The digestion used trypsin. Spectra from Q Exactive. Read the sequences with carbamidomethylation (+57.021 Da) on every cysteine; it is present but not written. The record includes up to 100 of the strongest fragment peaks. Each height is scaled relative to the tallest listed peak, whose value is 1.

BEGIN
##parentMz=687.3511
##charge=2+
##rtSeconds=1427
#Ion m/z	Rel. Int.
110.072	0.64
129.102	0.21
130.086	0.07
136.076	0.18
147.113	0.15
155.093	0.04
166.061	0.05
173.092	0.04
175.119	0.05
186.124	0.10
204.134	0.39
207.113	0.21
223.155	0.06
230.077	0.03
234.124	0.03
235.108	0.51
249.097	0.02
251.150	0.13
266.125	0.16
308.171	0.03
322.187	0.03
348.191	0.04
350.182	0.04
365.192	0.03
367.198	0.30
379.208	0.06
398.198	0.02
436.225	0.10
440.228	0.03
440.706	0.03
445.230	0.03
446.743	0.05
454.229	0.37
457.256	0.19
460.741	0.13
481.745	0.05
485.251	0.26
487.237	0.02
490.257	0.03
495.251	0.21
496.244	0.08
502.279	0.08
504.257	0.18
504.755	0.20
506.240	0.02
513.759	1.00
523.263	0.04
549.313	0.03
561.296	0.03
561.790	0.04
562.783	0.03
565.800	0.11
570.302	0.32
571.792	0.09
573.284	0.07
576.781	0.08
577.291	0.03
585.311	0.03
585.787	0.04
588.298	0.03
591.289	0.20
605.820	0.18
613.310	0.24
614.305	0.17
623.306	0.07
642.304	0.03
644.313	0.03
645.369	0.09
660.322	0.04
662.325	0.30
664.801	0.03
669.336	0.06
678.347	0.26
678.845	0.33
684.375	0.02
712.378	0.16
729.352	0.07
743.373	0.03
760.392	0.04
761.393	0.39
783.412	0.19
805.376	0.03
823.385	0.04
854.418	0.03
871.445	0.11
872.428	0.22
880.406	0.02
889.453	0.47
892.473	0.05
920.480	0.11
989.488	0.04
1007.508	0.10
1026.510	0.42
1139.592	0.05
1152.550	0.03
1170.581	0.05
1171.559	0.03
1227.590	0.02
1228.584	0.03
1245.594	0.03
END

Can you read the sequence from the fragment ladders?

For precursor m/z 687.3511 and charge 2+: neutral mass 1372.688 Da.

In the y series, reading runs from the C-terminus and begins at water plus a proton (19.018):
y1 147.113: +128.095 = K
y2 204.134: +57.021 = G
y3 367.198: +163.064 = Y
y4 454.229: +87.031 = S
y5 591.289: +137.060 = H
y6 662.325: +71.036 = A
y7 761.393: +99.068 = V
y8 889.453: +128.060 = Q
y9 1026.510: +137.057 = H
y10 1139.592: +113.082 = L/I
MH+ minus the last y ion: 234.10 = possibly A + Y, or F + S, or H + P

The b series is read from the N-terminus and starts from a proton (1.007):
b2 235.108: +234.101 = possibly A + Y, or F + S, or H + P
b3 348.191: +113.083 = L/I
b4 485.251: +137.060 = H
b5 613.310: +128.059 = Q
b6 712.378: +99.068 = V
b7 783.412: +71.034 = A
b8 920.480: +137.068 = H
b9 1007.508: +87.028 = S
b11 1227.590: +220.082 = possibly G + Y
Last b ion to whole peptide (MH+, less water): 128.09 = K

So far the sequence reads <234.101>LHQVAHSYGK, with masses in place of the unread parts. L is written for L/I.

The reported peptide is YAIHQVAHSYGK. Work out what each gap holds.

234.101 = YA (calculated 234.100)
The peptide's calculated mass is 1372.689 Da.

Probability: 99%
Assignments:
mz,ion
110.072,immonium H
129.102,y(1)-H2O
130.086,y(1)-NH3
136.076,immonium Y
147.113,y(1)
186.124,y(2)-H2O
204.134,y(2)
207.113,a(2)
223.155,internal IH-CO
235.108,b(2)
251.150,internal IH
266.125,internal HQ
308.171,internal VAH
322.187,internal AIH
348.191,b(3)
365.192,internal HQV
367.198,y(3)
379.208,internal IHQ
445.230,y(8)++
454.229,y(4)
457.256,a(4)
460.741,b(8)++
485.251,b(4)
495.251,b(9)-H2O++
504.257,b(9)++
504.755,y(9)-H2O++
513.759,y(9)++
561.296,y(10)-H2O++
561.790,y(10)-NH3++
570.302,y(10)++
573.284,y(5)-H2O
576.781,b(10)-H2O++
585.311,a(5)
585.787,b(10)++
591.289,y(5)
605.820,y(11)++
613.310,b(5)
614.305,b(11)++
644.313,y(6)-H2O
662.325,y(6)
678.347,prec-H2O++
678.845,prec-NH3++
712.378,b(6)
761.393,y(7)
783.412,b(7)
871.445,y(8)-H2O
872.428,y(8)-NH3
889.453,y(8)
892.473,a(8)
920.480,b(8)
989.488,b(9)-H2O
1007.508,b(9)
1026.510,y(9)
1139.592,y(10)
1152.550,b(10)-H2O
1227.590,b(11)